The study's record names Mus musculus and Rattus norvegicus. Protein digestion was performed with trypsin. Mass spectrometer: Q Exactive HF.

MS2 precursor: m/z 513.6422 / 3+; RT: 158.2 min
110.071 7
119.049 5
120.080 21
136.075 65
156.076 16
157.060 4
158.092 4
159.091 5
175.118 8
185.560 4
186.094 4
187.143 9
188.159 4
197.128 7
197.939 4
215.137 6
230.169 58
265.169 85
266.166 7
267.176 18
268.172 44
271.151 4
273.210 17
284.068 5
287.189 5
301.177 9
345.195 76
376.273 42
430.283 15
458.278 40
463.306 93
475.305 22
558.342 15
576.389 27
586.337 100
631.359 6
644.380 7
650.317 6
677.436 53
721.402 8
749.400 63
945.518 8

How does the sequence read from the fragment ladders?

The 3+ precursor at m/z 513.6422 corresponds to a neutral mass of 1537.905 Da.

Reading the y ions from the C-terminus, with water plus a proton (19.018) as the start:
y1 376.273: +357.255 = K(+229.16)
y2 463.306: +87.033 = S
y3 576.389: +113.083 = L/I
y4 677.436: +101.047 = T
Going from the last y ion to the whole peptide (MH+): 861.48 = a gap, not read here

b ladder as read from the N-terminus, with a proton (1.007) as the base:
b1 345.195: +344.188 = D with the terminal +229.16
b2 458.278: +113.083 = L/I
b3 586.337: +128.059 = Q
b4 749.400: +163.063 = Y

From b 749.400, y 677.436 and the neutral mass: 113.08 = L/I

Spectrum assigned to [TMT6plex]-DLQYITISK[TMT6plex] (calc. 1537.912 Da). Telling L from I takes more than these masses.

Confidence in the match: 99%
Ions assigned: b3 (586.337); y2 (463.306); b1 (345.195); immonium Y (136.075); b4 (749.400); intact tag (230.169); y4 (677.436); y1 (376.273); b2 (458.278); y3 (576.389); a2 (430.283); a3 (558.342); IT-CO internal (187.143); a4 (721.402); b6-H2O (945.518); IT-H2O internal (197.128); IT internal (215.137)